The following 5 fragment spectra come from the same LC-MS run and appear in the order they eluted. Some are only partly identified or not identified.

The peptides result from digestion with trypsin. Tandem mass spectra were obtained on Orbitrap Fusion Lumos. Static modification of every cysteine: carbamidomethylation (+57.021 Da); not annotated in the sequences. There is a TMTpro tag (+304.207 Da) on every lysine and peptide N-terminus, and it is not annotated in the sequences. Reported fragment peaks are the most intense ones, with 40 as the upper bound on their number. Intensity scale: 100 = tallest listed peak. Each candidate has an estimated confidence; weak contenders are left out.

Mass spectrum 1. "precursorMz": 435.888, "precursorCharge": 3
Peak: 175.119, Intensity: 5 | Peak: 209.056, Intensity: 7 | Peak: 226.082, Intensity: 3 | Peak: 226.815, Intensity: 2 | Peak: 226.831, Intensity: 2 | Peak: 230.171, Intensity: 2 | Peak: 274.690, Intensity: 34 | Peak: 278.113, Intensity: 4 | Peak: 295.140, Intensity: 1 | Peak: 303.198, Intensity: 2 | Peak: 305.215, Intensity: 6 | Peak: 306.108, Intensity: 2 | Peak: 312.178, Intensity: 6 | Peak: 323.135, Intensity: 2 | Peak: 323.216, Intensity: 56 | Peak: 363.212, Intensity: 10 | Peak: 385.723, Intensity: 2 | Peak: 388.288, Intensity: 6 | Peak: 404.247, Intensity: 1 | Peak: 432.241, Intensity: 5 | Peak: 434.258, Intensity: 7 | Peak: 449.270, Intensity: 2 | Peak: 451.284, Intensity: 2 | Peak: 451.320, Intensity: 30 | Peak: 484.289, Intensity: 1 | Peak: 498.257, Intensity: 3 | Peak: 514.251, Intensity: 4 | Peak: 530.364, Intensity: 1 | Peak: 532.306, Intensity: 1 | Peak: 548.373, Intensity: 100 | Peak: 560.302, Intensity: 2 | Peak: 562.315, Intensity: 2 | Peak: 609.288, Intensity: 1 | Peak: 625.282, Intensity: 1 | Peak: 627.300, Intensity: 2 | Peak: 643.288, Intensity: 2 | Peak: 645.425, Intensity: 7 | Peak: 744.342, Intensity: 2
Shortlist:
1) EQTEW(ox)HR, probability 35%
2) another sequence or form, probability 65%
Interpreted peaks:
Peak: 175.119, Intensity: 5 = y(1) | Peak: 209.056, Intensity: 7 = ? | Peak: 226.082, Intensity: 3 = ? | Peak: 226.815, Intensity: 2 = ? | Peak: 226.831, Intensity: 2 = ? | Peak: 230.171, Intensity: 2 = ? | Peak: 274.690, Intensity: 34 = ? | Peak: 278.113, Intensity: 4 = ? | Peak: 295.140, Intensity: 1 = ? | Peak: 303.198, Intensity: 2 = ? | Peak: 305.215, Intensity: 6 = whole tag | Peak: 306.108, Intensity: 2 = ? | Peak: 312.178, Intensity: 6 = y(2) | Peak: 323.135, Intensity: 2 = ? | Peak: 323.216, Intensity: 56 = ? | Peak: 363.212, Intensity: 10 = ? | Peak: 385.723, Intensity: 2 = ? | Peak: 388.288, Intensity: 6 = ? | Peak: 404.247, Intensity: 1 = ? | Peak: 432.241, Intensity: 5 = ? | Peak: 434.258, Intensity: 7 = b(1) | Peak: 449.270, Intensity: 2 = ? | Peak: 451.284, Intensity: 2 = ? | Peak: 451.320, Intensity: 30 = ? | Peak: 484.289, Intensity: 1 = ? | Peak: 498.257, Intensity: 3 = ? | Peak: 514.251, Intensity: 4 = y(3) | Peak: 530.364, Intensity: 1 = ? | Peak: 532.306, Intensity: 1 = ? | Peak: 548.373, Intensity: 100 = ? | Peak: 560.302, Intensity: 2 = ? | Peak: 562.315, Intensity: 2 = b(2) | Peak: 609.288, Intensity: 1 = ? | Peak: 625.282, Intensity: 1 = y(4)-H2O | Peak: 627.300, Intensity: 2 = ? | Peak: 643.288, Intensity: 2 = y(4) | Peak: 645.425, Intensity: 7 = ? | Peak: 744.342, Intensity: 2 = y(5)

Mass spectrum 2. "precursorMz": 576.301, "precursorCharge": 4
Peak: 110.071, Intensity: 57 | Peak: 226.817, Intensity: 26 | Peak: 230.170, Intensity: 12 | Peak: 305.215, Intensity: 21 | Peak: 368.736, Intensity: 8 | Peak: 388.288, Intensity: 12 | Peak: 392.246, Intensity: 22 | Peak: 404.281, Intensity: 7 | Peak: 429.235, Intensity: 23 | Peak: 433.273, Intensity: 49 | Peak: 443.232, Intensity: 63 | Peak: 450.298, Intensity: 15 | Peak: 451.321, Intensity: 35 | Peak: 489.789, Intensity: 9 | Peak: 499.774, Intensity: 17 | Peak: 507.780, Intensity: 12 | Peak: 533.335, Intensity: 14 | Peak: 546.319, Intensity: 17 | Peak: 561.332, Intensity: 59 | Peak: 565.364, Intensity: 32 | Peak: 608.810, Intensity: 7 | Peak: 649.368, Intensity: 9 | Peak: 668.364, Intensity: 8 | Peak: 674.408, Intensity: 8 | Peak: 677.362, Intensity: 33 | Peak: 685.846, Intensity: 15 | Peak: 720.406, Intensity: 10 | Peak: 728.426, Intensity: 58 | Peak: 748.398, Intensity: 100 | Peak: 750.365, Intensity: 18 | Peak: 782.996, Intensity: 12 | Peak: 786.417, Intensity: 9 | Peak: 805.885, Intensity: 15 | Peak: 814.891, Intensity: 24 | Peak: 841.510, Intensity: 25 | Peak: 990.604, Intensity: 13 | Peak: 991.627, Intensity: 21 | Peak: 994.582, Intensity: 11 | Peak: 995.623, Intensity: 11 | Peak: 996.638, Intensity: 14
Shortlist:
1) QQIEEAT(-h2o)SDYDREK, probability 75%
2) another sequence or form, probability 25%
Interpreted peaks:
Peak: 110.071, Intensity: 57 = ? | Peak: 226.817, Intensity: 26 = ? | Peak: 230.170, Intensity: 12 = ? | Peak: 305.215, Intensity: 21 = whole tag | Peak: 368.736, Intensity: 8 = y(3)^2 | Peak: 388.288, Intensity: 12 = ? | Peak: 392.246, Intensity: 22 = ? | Peak: 404.281, Intensity: 7 = ? | Peak: 429.235, Intensity: 23 = ? | Peak: 433.273, Intensity: 49 = b(1) | Peak: 443.232, Intensity: 63 = ? | Peak: 450.298, Intensity: 15 = ? | Peak: 451.321, Intensity: 35 = y(1) | Peak: 489.789, Intensity: 9 = ? | Peak: 499.774, Intensity: 17 = ? | Peak: 507.780, Intensity: 12 = y(5)^2 | Peak: 533.335, Intensity: 14 = a(2) | Peak: 546.319, Intensity: 17 = ? | Peak: 561.332, Intensity: 59 = b(2) | Peak: 565.364, Intensity: 32 = ? | Peak: 608.810, Intensity: 7 = y(7)^2 | Peak: 649.368, Intensity: 9 = ? | Peak: 668.364, Intensity: 8 = ? | Peak: 674.408, Intensity: 8 = ? | Peak: 677.362, Intensity: 33 = ? | Peak: 685.846, Intensity: 15 = y(9)^2 | Peak: 720.406, Intensity: 10 = ? | Peak: 728.426, Intensity: 58 = ? | Peak: 748.398, Intensity: 100 = ? | Peak: 750.365, Intensity: 18 = y(10)^2 | Peak: 782.996, Intensity: 12 = ? | Peak: 786.417, Intensity: 9 = ? | Peak: 805.885, Intensity: 15 = y(11)-H2O^2 | Peak: 814.891, Intensity: 24 = y(11)^2 | Peak: 841.510, Intensity: 25 = ? | Peak: 990.604, Intensity: 13 = ? | Peak: 991.627, Intensity: 21 = ? | Peak: 994.582, Intensity: 11 = ? | Peak: 995.623, Intensity: 11 = ? | Peak: 996.638, Intensity: 14 = ?

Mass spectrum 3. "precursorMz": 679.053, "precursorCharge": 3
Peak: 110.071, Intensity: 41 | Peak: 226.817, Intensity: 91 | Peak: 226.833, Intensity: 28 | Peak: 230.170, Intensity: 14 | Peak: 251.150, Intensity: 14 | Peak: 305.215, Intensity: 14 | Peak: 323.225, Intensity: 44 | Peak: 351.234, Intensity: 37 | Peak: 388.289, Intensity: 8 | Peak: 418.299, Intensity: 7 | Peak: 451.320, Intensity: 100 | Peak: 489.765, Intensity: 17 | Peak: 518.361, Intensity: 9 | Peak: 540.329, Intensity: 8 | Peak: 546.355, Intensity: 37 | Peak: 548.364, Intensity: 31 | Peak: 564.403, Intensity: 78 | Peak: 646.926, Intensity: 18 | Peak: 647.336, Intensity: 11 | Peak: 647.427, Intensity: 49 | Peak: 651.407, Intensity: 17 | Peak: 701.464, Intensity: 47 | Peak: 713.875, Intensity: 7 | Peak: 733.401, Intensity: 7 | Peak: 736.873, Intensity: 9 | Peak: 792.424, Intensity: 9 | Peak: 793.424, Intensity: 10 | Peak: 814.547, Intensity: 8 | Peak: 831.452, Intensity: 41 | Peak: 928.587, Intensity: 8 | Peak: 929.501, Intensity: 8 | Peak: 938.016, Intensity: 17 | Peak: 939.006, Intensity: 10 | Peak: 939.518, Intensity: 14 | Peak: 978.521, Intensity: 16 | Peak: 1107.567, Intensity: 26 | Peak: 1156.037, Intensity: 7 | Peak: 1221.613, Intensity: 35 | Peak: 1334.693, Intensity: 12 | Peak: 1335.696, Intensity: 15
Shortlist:
1) QISTN(-nh3)FENIHLK, probability 75%
2) another sequence or form, probability 25%
Interpreted peaks:
Peak: 110.071, Intensity: 41 = immonium H | Peak: 226.817, Intensity: 91 = ? | Peak: 226.833, Intensity: 28 = ? | Peak: 230.170, Intensity: 14 = ? | Peak: 251.150, Intensity: 14 = IH internal | Peak: 305.215, Intensity: 14 = whole tag | Peak: 323.225, Intensity: 44 = ? | Peak: 351.234, Intensity: 37 = y(3)^2 | Peak: 388.289, Intensity: 8 = ? | Peak: 418.299, Intensity: 7 = ? | Peak: 451.320, Intensity: 100 = y(1) | Peak: 489.765, Intensity: 17 = ? | Peak: 518.361, Intensity: 9 = a(2) | Peak: 540.329, Intensity: 8 = ? | Peak: 546.355, Intensity: 37 = b(2) | Peak: 548.364, Intensity: 31 = ? | Peak: 564.403, Intensity: 78 = y(2) | Peak: 646.926, Intensity: 18 = ? | Peak: 647.336, Intensity: 11 = ? | Peak: 647.427, Intensity: 49 = ? | Peak: 651.407, Intensity: 17 = ? | Peak: 701.464, Intensity: 47 = y(3) | Peak: 713.875, Intensity: 7 = ? | Peak: 733.401, Intensity: 7 = ? | Peak: 736.873, Intensity: 9 = ? | Peak: 792.424, Intensity: 9 = ? | Peak: 793.424, Intensity: 10 = y(11)-NH3^2 | Peak: 814.547, Intensity: 8 = y(4) | Peak: 831.452, Intensity: 41 = b(5) | Peak: 928.587, Intensity: 8 = y(5) | Peak: 929.501, Intensity: 8 = ? | Peak: 938.016, Intensity: 17 = ? | Peak: 939.006, Intensity: 10 = ? | Peak: 939.518, Intensity: 14 = ? | Peak: 978.521, Intensity: 16 = b(6) | Peak: 1107.567, Intensity: 26 = b(7) | Peak: 1156.037, Intensity: 7 = ? | Peak: 1221.613, Intensity: 35 = b(8) | Peak: 1334.693, Intensity: 12 = b(9) | Peak: 1335.696, Intensity: 15 = b(9) 13C

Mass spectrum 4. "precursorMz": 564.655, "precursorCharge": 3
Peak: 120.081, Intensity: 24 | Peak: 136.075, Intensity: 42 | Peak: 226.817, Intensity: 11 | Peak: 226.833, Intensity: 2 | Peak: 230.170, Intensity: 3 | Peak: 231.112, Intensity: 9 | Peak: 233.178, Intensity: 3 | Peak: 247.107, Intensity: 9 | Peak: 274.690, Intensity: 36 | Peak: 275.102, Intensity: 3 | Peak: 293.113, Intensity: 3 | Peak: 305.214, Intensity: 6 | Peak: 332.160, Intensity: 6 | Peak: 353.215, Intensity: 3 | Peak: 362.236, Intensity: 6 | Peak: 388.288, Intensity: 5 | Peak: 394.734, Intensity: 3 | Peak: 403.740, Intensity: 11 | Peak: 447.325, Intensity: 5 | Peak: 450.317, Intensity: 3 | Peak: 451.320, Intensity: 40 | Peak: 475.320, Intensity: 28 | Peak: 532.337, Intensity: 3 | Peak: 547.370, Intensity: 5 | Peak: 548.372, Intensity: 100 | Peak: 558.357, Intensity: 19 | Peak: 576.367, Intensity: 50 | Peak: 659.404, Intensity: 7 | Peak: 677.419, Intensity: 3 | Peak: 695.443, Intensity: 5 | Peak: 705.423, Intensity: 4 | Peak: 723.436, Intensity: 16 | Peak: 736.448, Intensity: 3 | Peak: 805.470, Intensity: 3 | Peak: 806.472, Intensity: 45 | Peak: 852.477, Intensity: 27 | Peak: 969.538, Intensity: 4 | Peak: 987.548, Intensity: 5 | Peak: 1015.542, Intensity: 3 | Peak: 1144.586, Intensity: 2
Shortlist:
1) GLTFT(fo)YEPK, probability 90%
Modifications: formylation on T5
Calculated mass: 1690.9427 Da
Explained intensity: 77%
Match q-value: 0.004
Interpreted peaks:
Peak: 120.081, Intensity: 24 = immonium F | Peak: 136.075, Intensity: 42 = immonium Y | Peak: 226.817, Intensity: 11 = ? | Peak: 226.833, Intensity: 2 = ? | Peak: 230.170, Intensity: 3 = ? | Peak: 231.112, Intensity: 9 = ? | Peak: 233.178, Intensity: 3 = ? | Peak: 247.107, Intensity: 9 = ? | Peak: 274.690, Intensity: 36 = y(2)^2 | Peak: 275.102, Intensity: 3 = T(fo)Y-H2O internal | Peak: 293.113, Intensity: 3 = T(fo)Y internal | Peak: 305.214, Intensity: 6 = whole tag | Peak: 332.160, Intensity: 6 = ? | Peak: 353.215, Intensity: 3 = ? | Peak: 362.236, Intensity: 6 = b(1) | Peak: 388.288, Intensity: 5 = ? | Peak: 394.734, Intensity: 3 = ? | Peak: 403.740, Intensity: 11 = ? | Peak: 447.325, Intensity: 5 = a(2) | Peak: 450.317, Intensity: 3 = ? | Peak: 451.320, Intensity: 40 = y(1) | Peak: 475.320, Intensity: 28 = b(2) | Peak: 532.337, Intensity: 3 = ? | Peak: 547.370, Intensity: 5 = ? | Peak: 548.372, Intensity: 100 = y(2) | Peak: 558.357, Intensity: 19 = b(3)-H2O | Peak: 576.367, Intensity: 50 = b(3) | Peak: 659.404, Intensity: 7 = y(3)-H2O | Peak: 677.419, Intensity: 3 = y(3) | Peak: 695.443, Intensity: 5 = a(4) | Peak: 705.423, Intensity: 4 = b(4)-H2O | Peak: 723.436, Intensity: 16 = b(4) | Peak: 736.448, Intensity: 3 = ? | Peak: 805.470, Intensity: 3 = ? | Peak: 806.472, Intensity: 45 = ? | Peak: 852.477, Intensity: 27 = b(5) | Peak: 969.538, Intensity: 4 = ? | Peak: 987.548, Intensity: 5 = a(6) | Peak: 1015.542, Intensity: 3 = b(6) | Peak: 1144.586, Intensity: 2 = b(7)

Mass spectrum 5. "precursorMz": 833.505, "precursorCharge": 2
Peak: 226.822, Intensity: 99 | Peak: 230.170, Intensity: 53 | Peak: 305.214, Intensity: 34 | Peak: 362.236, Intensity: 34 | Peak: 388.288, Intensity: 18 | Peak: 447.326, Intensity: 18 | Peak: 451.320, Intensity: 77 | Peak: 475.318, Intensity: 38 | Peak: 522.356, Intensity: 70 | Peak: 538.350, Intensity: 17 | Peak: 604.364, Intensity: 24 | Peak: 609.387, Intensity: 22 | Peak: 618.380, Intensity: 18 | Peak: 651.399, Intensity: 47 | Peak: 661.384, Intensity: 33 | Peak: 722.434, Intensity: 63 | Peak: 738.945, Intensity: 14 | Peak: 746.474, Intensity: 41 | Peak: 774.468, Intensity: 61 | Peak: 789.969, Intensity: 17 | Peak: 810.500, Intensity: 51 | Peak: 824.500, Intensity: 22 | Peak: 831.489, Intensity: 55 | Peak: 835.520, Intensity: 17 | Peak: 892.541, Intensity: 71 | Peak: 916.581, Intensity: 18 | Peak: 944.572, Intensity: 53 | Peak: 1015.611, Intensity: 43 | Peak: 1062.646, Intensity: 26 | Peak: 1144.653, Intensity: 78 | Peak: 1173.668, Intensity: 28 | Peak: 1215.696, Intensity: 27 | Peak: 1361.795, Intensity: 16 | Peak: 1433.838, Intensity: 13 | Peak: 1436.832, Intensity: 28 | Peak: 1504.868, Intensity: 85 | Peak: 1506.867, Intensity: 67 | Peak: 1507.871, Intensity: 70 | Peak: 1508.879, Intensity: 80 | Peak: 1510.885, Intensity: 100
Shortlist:
1) GLT(fo)GLGLAEAK, probability 90%
Modifications: formylation on T3
Calculated mass: 1664.9958 Da
Explained intensity: 54%
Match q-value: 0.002
Taxon: Bdellovibrio bacteriovorus
Interpreted peaks:
Peak: 226.822, Intensity: 99 = ? | Peak: 230.170, Intensity: 53 = ? | Peak: 305.214, Intensity: 34 = whole tag | Peak: 362.236, Intensity: 34 = b(1) | Peak: 388.288, Intensity: 18 = ? | Peak: 447.326, Intensity: 18 = a(2) | Peak: 451.320, Intensity: 77 = y(1) | Peak: 475.318, Intensity: 38 = b(2) | Peak: 522.356, Intensity: 70 = y(2) | Peak: 538.350, Intensity: 17 = ? | Peak: 604.364, Intensity: 24 = b(3) | Peak: 609.387, Intensity: 22 = ? | Peak: 618.380, Intensity: 18 = ? | Peak: 651.399, Intensity: 47 = y(3) | Peak: 661.384, Intensity: 33 = b(4) | Peak: 722.434, Intensity: 63 = y(4) | Peak: 738.945, Intensity: 14 = ? | Peak: 746.474, Intensity: 41 = a(5) | Peak: 774.468, Intensity: 61 = b(5) | Peak: 789.969, Intensity: 17 = ? | Peak: 810.500, Intensity: 51 = ? | Peak: 824.500, Intensity: 22 = prec-H2O^2 | Peak: 831.489, Intensity: 55 = b(6) | Peak: 835.520, Intensity: 17 = y(5) | Peak: 892.541, Intensity: 71 = y(6) | Peak: 916.581, Intensity: 18 = a(7) | Peak: 944.572, Intensity: 53 = b(7) | Peak: 1015.611, Intensity: 43 = b(8) | Peak: 1062.646, Intensity: 26 = y(8) | Peak: 1144.653, Intensity: 78 = b(9) | Peak: 1173.668, Intensity: 28 = ? | Peak: 1215.696, Intensity: 27 = b(10) | Peak: 1361.795, Intensity: 16 = ? | Peak: 1433.838, Intensity: 13 = ? | Peak: 1436.832, Intensity: 28 = ? | Peak: 1504.868, Intensity: 85 = ? | Peak: 1506.867, Intensity: 67 = ? | Peak: 1507.871, Intensity: 70 = ? | Peak: 1508.879, Intensity: 80 = ? | Peak: 1510.885, Intensity: 100 = ?